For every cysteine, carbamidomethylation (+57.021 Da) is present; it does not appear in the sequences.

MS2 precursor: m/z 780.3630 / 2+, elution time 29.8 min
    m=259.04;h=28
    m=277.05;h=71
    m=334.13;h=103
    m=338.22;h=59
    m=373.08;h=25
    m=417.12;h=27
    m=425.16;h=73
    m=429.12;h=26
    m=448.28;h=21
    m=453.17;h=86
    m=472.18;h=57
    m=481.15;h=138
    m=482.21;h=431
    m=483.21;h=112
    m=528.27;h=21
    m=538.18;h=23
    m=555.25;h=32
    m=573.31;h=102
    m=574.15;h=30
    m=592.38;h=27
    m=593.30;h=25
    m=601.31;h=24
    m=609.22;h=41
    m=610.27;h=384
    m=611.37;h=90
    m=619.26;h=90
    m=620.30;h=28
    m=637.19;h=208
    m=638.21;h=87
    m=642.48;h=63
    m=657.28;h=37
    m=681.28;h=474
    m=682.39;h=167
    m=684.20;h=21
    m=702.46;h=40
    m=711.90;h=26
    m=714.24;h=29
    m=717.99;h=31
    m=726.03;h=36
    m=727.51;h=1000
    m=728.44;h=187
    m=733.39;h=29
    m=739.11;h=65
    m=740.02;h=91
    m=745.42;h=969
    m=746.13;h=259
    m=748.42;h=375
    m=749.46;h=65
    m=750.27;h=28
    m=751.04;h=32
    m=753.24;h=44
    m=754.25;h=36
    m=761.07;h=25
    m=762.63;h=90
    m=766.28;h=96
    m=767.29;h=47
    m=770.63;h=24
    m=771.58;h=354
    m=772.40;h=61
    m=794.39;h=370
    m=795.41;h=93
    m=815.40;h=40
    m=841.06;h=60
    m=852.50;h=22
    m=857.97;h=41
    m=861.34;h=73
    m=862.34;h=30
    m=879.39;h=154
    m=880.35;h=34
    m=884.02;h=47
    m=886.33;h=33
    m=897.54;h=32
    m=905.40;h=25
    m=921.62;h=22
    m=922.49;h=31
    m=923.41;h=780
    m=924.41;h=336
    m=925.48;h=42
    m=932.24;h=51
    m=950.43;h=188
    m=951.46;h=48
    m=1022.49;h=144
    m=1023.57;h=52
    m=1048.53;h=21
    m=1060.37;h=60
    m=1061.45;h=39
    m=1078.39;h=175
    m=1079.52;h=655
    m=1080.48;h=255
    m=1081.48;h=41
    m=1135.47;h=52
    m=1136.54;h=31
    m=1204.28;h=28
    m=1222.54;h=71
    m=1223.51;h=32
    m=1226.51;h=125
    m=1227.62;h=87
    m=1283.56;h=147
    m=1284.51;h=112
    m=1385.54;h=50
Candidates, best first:
1. M[+15.9949]EGFGVELAQGSYR - confident
Chemical formula: C67H102N18O23S
Calculated monoisotopic mass: 1558.7086 Da
Matched intensity: 61%
Backbone bonds with an ion: 12 of 13
Measured neutral mass: 1558.711 Da
Fragment annotation:
* 259.04 = b2-H2O
* 277.05 = b2
* 334.13 = b3
* 338.22 = y2
* 425.16 = y3
* 453.17 = a4
* 481.15 = b4
* 482.21 = y4
* 483.21 = y4 13C
* 538.18 = b5
* 609.22 = a6
* 610.27 = y5
* 611.37 = y5 13C
* 619.26 = b6-H2O
* 620.30 = b6-H2O 13C
* 637.19 = b6
* 638.21 = b6 13C
* 681.28 = y6
* 682.39 = y6 13C
* 766.28 = b7
* 767.29 = b7 13C
* 771.58 = parent-H2O++
* 794.39 = y7
* 795.41 = y7 13C
* 861.34 = b8-H2O
* 862.34 = b8-H2O 13C
* 879.39 = b8
* 880.35 = b8 13C
* 905.40 = y8-H2O
* 923.41 = y8
* 924.41 = y8 13C
* 950.43 = b9
* 951.46 = b9 13C
* 1022.49 = y9
* 1023.57 = y9 13C
* 1060.37 = b10-H2O
* 1078.39 = b10
* 1079.52 = y10
* 1080.48 = y10 13C
* 1135.47 = b11
* 1136.54 = b11 13C
* 1222.54 = b12
* 1223.51 = b12 13C
* 1226.51 = y11
* 1227.62 = y11 13C
* 1283.56 = y12
* 1284.51 = y12 13C
* 1385.54 = b13

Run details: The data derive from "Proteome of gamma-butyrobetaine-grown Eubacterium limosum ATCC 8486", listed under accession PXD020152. The origin of the sample is Eubacterium limosum. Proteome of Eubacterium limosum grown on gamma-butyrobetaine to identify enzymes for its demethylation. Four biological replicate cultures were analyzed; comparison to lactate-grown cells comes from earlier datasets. The sample: strain: ATCC 8486; genome: CP019962.1; material: cells; treatment: gamma-butyrobetaine as growth substrate; dose: 50 mM; medium: defined anaerobic low salt medium. The protein sample was treated with trypsin for digestion. The data come from Orbitrap Fusion. Fragment masses are of low resolution, good to about 0.5 m/z.